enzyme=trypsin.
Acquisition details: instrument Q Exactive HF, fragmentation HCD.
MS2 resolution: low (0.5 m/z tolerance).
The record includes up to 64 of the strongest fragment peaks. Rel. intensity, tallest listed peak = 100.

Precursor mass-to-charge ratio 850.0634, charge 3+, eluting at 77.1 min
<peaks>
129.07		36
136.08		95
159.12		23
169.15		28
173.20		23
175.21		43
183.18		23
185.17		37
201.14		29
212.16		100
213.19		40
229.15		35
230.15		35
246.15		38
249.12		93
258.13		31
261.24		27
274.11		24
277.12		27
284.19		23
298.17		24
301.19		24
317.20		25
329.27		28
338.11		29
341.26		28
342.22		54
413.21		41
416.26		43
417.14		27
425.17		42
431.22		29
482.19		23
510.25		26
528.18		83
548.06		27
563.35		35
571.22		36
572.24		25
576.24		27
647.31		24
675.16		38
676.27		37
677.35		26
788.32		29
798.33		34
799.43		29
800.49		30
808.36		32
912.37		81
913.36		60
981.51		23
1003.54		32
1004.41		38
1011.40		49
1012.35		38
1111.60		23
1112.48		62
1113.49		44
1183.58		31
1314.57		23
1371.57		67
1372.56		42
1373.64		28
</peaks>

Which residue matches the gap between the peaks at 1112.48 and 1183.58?
They sit 71.10 apart, and that matches alanine (A) (residue mass 71.04).

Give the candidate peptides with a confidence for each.
YIPDEADFLLGMATVNNC(cam)VSYR (prob. 99%)

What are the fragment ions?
{"136.08": "immonium Y", "175.21": "y(1)", "249.12": "a(2)", "277.12": "b(2)", "338.11": "y(2)", "425.17": "y(3)", "798.33": "y(6)", "912.37": "y(7)", "913.36": "y(7) M+1", "1011.40": "y(8)", "1012.35": "y(8) M+1", "1112.48": "y(9)", "1113.49": "y(9) M+1", "1183.58": "y(10)", "1314.57": "y(11)", "1371.57": "y(12)", "1372.56": "y(12) M+1"}

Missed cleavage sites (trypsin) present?
It has none.

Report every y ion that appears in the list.
y1, y2, y3, y6, y7, y8, y9, y10, y11 and y12.

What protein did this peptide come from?
Caspase-8 (CASP8, Q14790), residues 392 to 413.

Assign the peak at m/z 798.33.
The m/z 798.33 peak is y(6), meaning the last 6 residues (NCVSYR), charge 1+.